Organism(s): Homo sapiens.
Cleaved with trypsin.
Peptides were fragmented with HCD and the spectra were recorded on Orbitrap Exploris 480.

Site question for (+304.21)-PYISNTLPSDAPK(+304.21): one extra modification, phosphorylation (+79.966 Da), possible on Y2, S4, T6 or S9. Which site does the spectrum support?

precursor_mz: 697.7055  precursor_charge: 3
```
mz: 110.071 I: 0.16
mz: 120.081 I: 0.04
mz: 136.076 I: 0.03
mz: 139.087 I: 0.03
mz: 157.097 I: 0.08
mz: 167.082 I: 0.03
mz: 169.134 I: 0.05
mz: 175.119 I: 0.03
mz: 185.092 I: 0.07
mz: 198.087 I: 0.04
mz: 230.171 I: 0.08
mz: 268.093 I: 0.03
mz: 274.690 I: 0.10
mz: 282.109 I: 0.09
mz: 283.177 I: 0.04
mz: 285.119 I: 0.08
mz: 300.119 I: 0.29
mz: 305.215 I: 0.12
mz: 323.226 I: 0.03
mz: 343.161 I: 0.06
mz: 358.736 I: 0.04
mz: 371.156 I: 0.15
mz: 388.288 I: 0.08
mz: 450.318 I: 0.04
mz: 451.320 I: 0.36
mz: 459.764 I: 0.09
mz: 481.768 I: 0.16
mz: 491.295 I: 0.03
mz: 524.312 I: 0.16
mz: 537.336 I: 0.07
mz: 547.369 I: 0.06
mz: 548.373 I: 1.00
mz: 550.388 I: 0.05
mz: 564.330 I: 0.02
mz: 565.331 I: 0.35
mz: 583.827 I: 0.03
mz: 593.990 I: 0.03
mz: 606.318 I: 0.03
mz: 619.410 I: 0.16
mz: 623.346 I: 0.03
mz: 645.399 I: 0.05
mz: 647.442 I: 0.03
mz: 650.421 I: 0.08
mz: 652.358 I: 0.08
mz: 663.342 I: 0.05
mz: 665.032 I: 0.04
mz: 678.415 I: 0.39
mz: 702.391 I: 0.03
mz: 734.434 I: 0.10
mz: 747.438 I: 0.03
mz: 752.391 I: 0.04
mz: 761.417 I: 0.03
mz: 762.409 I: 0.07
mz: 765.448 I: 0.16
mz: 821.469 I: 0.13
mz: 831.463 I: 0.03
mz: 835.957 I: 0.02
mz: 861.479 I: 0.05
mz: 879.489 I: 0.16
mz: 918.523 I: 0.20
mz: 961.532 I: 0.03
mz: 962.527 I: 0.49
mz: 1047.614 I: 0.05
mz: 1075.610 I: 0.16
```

The site that agrees with b4 at 765.448 and b5 at 879.489 is T6 and not S4. Agreement with y6^2 at 459.764, y5 at 821.469 and y6 at 918.523 is found for T6 but not for S9. The signal assigned to b2 at 565.331, b3 at 678.415 and b4 at 765.448 is compatible with T6 and not with Y2. Modification site T6, peptide (+304.21)-PYISNT(+79.97)LPSDAPK(+304.21).

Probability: 99%
Annotation: 548.373 [y2]; 962.527 [b6-98]; 678.415 [b3]; 451.320 [y1]; 565.331 [b2]; 300.119 [int. PSD]; 918.523 [y6]; 1075.610 [b7-98]; 619.410 [y3]; 765.448 [b4]; 879.489 [b5]; 371.156 [int. PSDA]; 821.469 [y5]; 305.215 [cleaved tag]; 734.434 [y4]; 274.690 [y2^2]; 282.109 [int. PSD-18]; 459.764 [y6^2]; 650.421 [a3]; 157.097 [int. PS-28]; 537.336 [a2]; 185.092 [int. PS]; 861.479 [b5-18]; 167.082 [int. PS-18]; 747.438 [b4-18]; 136.076 [immonium Y]